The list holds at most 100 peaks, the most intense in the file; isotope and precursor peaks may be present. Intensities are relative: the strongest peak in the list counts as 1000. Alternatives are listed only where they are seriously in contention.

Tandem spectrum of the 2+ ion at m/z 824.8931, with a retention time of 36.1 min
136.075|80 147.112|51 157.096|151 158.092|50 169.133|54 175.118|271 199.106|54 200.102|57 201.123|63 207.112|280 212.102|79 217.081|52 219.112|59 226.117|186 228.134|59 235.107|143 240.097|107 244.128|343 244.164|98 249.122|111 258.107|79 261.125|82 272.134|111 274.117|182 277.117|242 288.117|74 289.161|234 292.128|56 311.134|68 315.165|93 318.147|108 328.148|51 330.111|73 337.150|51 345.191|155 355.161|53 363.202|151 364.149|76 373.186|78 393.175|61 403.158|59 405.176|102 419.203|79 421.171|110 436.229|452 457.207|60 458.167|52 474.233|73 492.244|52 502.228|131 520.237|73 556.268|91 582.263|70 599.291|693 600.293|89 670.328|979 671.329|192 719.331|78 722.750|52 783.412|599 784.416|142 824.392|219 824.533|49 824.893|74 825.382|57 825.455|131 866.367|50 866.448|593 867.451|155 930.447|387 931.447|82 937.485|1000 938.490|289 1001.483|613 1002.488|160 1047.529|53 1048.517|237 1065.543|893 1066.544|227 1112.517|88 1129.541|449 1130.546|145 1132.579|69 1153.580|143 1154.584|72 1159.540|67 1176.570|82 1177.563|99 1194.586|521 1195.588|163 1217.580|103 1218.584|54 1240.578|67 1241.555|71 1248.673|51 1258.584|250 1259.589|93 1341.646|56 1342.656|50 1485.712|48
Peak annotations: 175.118: y1+ +R, 289.161: y2+ +N, 436.229: y3+ +F, 599.291: y4+ +Y, 670.328: y5+ +A, 783.412: y6+ +I, 930.447: y7+ +M(ox), 1001.483: y8+ +A, 1129.541: y9+ +Q, 1258.584: y10+ +E, 157.096: b2+ +VG, 244.128: b3+ +S, 520.237: b5+ +FE, 719.331: b7+ +QA, 866.367: b8+ +M(ox), 158.092: y1-NH3+, 272.134: y2-NH3+, 419.203: y3-NH3+, 582.263: y4-NH3+, 866.448: y7-CH4SO+, 937.485: y8-CH4SO+, 1065.543: y9-CH4SO+, 1112.517: y9-NH3+, 1194.586: y10-CH4SO+, 1240.578: y10-H2O+, 1241.555: y10-NH3+, 1341.646: y11-CH4SO+, 1485.712: y13-CH4SO+, 226.117: b3-H2O+, 373.186: b4-H2O+, 502.228: b5-H2O+, 492.244: a5+, 824.893: parent++, 200.102: int. QA, 207.112: int. SF-CO, 235.107: int. SF, 240.097: int. EQ-H2O, 249.122: int. FE-CO, 258.107: int. EQ, 261.125: int. M(ox)I, 274.117: int. GSF-H2O, 277.117: int. FE, 292.128: int. GSF, 364.149: int. SFE, 405.176: int. FEQ, 421.171: int. GSFE, 136.075: immonium Y, 600.293: y4+ isotope, 671.329: y5+ isotope, 784.416: y6+ isotope, 867.451: y7-CH4SO+ isotope, 931.447: y7+ isotope, 938.490: y8-CH4SO+ isotope, 1002.488: y8+ isotope, 1066.544: y9-CH4SO+ isotope, 1130.546: y9+ isotope, 1195.588: y10-CH4SO+ isotope, 1259.589: y10+ isotope, 1342.656: y11-CH4SO+ isotope
Best match: VGSFEQAM(ox)IAYFNR
Posterior probability: 0.99
Not ruled out: -
PTMs: oxidation on M8
Chemical formula: C74H109N19O22S
Mass error: +0.1 ppm
Matched intensity: 80%
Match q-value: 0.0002
Residues whose order the peaks leave open: V1-G2

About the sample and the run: Protein cleavage by trypsin. Data were collected with HCD fragmentation on Orbitrap Fusion Lumos.